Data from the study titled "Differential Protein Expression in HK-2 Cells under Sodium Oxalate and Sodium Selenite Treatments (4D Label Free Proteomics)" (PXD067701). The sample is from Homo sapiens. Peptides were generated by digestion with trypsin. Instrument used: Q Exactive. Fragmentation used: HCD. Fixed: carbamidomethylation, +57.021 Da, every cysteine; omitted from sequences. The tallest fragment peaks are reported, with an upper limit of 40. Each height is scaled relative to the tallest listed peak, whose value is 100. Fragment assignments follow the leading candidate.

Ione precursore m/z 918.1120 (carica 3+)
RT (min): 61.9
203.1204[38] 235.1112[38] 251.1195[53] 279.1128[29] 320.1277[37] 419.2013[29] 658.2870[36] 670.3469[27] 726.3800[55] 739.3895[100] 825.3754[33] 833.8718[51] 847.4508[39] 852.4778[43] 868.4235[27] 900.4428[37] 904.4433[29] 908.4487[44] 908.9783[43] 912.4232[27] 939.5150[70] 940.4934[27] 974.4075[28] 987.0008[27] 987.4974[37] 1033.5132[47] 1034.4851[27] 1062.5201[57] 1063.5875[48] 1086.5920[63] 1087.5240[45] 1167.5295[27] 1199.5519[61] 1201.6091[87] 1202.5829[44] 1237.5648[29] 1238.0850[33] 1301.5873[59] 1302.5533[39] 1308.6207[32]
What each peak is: y7 (739.3895); y8 +L (852.4778); y9 +S (939.5150); y10 +F (1086.5920); y11 +D (1201.6091); y13(2+) +IH (726.3800); y18(2+) (987.0008); b2 +FM (279.1128); b14(2+) (833.8718); a2 (251.1195); prec-NH3(3+) (912.4232); y18(2+) 13C (987.4974)
Assignment: FMEENEGHIVDIHDFSLGSSPHVR (strong, 90%)
Mods: none
Theoretical neutral mass: 2751.2711 Da
Precursor mass error: +15.6 ppm
Matched intensity: 38%
Bonds covered: 8 of 23
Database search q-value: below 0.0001
From protein: CD109 antigen (CD109, Q6YHK3)
Protein's organism: Homo sapiens